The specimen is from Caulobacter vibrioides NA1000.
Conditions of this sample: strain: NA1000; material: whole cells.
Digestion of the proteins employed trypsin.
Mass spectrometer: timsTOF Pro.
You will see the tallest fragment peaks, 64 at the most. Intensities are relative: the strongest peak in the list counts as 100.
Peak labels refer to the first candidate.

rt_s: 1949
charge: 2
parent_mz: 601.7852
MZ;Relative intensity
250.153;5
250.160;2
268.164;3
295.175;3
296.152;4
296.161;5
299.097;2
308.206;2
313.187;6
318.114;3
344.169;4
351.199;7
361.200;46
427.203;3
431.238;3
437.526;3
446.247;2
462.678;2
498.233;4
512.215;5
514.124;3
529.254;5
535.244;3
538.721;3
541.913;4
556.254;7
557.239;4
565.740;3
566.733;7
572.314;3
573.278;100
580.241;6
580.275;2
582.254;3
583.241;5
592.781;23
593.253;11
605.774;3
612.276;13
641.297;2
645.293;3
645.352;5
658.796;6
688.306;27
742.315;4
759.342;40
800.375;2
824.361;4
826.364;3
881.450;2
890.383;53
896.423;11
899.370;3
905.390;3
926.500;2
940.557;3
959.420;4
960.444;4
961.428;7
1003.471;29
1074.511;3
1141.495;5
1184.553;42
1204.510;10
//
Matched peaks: b3-H2O 295.175 | b3-NH3 296.161 | b3 313.187 | int(MAD) 318.114 | y2-NH3 344.169 | y2 361.200 | b4-NH3 427.203 | y4-NH3 556.254 | y4 573.278 | parent-H2O++ 592.781 | b6-H2O 612.276 | y5 688.306 | y6-NH3 742.315 | y6 759.342 | b8-H2O 824.361 | y7 890.383 | y8 1003.471 | y9 1074.511
Plausible peptides:
#1 QAIMADPDWR | firm
Mods: none
Molecular formula: C52H79N15O16S
Calculated mass: 1201.5550 Da
Error: +0.7 ppm
Share of listed intensity explained: 62%
Backbone bonds with an ion: 7 of 9
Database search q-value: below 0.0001
From protein: Homoserine O-acetyltransferase (metXA, B8GZZ0)
Taxon: Caulobacter vibrioides
Order not fixed by the main ion series: P7-D8, W9-R10